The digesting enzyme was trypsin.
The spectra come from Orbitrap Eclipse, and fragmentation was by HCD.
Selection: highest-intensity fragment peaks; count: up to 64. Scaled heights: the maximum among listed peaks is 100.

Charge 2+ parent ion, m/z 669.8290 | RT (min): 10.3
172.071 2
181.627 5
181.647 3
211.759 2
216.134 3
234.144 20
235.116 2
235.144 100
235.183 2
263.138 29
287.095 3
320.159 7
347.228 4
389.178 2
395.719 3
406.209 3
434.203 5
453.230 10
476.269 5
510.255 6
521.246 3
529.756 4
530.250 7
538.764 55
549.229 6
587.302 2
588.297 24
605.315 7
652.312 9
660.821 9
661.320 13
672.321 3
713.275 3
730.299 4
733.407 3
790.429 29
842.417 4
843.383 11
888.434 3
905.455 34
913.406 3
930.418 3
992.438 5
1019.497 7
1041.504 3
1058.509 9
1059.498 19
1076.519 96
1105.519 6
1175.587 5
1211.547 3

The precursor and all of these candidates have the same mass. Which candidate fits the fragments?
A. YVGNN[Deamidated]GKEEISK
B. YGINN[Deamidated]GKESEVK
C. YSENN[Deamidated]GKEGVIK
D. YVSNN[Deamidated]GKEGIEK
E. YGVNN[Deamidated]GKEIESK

(A)
Series b and y, matched ions: 21 for A, 2 for B, 2 for C, 5 for D and 16 for E.

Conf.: 0.99
Peak labels:
- 172.071: internal GN
- 216.134: y2-H2O
- 234.144: y2
- 235.144: a2
- 263.138: b2
- 287.095: internal GNN[Deamidated]
- 320.159: b3
- 347.228: y3
- 395.719: y7 2+
- 406.209: a4
- 434.203: b4
- 453.230: y8 2+
- 476.269: y4
- 510.255: y9 2+
- 529.756: y10-H2O 2+
- 530.250: y10-NH3 2+
- 538.764: y10 2+
- 549.229: b5
- 587.302: y5-H2O
- 588.297: y11 2+
- 605.315: y5
- 660.821: prec-H2O 2+
- 661.320: prec-NH3 2+
- 733.407: y6
- 790.429: y7
- 888.434: y8-NH3
- 905.455: y8
- 992.438: b9
- 1019.497: y9
- 1058.509: y10-H2O
- 1059.498: y10-NH3
- 1076.519: y10
- 1105.519: b10
- 1175.587: y11